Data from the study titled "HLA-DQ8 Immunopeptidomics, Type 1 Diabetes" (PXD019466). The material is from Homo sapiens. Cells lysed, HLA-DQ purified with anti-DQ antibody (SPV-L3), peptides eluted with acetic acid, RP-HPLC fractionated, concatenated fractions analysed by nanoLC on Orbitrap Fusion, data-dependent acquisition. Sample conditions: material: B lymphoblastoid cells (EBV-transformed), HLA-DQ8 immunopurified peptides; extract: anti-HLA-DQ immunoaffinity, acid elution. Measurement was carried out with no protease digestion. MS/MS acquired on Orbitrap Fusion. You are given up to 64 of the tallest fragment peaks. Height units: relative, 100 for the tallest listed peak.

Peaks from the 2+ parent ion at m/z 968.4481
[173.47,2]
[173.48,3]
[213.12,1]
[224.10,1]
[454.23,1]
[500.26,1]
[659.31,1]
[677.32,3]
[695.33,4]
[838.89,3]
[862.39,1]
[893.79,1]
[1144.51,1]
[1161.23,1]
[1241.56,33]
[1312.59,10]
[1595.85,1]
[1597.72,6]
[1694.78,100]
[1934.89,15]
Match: GPSPPSTAPGGSGAGEERMPP
Certainty: good
PTMs: none | Formula: C80H126N24O30S | Monoisotopic mass: 1934.8792 Da | Error: +1.2 ppm | Intensity explained: 87% | Protein: Interleukin-2 receptor subunit beta (IL2RB, P14784) | Protein's organism: Homo sapiens | Residues the ladder does not order: G1-S3, P5-T7, G10-E17, R18-M19
Assignments:
[173.47,2] = unassigned
[173.48,3] = unassigned
[213.12,1] = y2
[224.10,1] = b3-18
[454.23,1] = internal-PPSTA
[500.26,1] = y4
[659.31,1] = unassigned
[677.32,3] = b8-18
[695.33,4] = b8
[838.89,3] = y18-18^2
[862.39,1] = b19^2
[893.79,1] = unassigned
[1144.51,1] = y12
[1161.23,1] = unassigned
[1241.56,33] = y13
[1312.59,10] = y14
[1595.85,1] = unassigned
[1597.72,6] = y17
[1694.78,100] = y18
[1934.89,15] = unassigned